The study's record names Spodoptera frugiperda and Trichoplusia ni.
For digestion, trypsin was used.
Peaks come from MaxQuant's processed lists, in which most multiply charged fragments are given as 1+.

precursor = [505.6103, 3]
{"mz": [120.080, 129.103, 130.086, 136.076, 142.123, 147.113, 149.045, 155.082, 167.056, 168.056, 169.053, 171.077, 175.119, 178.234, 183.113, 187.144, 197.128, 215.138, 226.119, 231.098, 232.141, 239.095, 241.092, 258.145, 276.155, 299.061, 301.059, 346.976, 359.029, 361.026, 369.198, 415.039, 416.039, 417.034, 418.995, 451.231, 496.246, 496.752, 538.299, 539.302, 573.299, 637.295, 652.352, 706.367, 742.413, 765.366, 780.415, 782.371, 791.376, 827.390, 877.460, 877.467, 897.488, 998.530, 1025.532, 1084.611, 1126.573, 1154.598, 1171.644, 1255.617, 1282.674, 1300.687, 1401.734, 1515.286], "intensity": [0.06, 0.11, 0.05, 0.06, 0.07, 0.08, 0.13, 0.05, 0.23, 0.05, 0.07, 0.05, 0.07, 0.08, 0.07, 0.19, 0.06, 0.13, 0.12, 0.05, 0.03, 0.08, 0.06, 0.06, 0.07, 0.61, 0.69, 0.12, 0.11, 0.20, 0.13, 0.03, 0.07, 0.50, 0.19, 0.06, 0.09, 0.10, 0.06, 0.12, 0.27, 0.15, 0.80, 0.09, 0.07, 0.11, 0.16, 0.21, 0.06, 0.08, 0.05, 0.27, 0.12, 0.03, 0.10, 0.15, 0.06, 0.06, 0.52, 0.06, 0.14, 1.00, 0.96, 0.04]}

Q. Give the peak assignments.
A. y1-H2O at 129.103; y1-NH3 at 130.086; y1 at 147.113; a2 at 187.144; b2-H2O at 197.128; b2 at 215.138; y2-H2O at 258.145; y2 at 276.155; y6 at 742.413; b9 at 998.530; y9 at 1084.611; y10 at 1171.644; y11-H2O at 1282.674; y11 at 1300.687; y12 at 1401.734

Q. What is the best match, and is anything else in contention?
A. LTESSVRPQLQEK
Assignment confidence: high, 99%

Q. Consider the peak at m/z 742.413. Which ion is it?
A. The peak at m/z 742.413 belongs to y6, i.e. the last 6 residues (PQLQEK), charge 1+.

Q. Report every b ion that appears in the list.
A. b2 and b9.

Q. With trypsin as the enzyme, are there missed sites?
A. Zero.

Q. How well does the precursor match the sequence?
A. A theoretical m/z of 505.6106 puts the error at -0.6 ppm.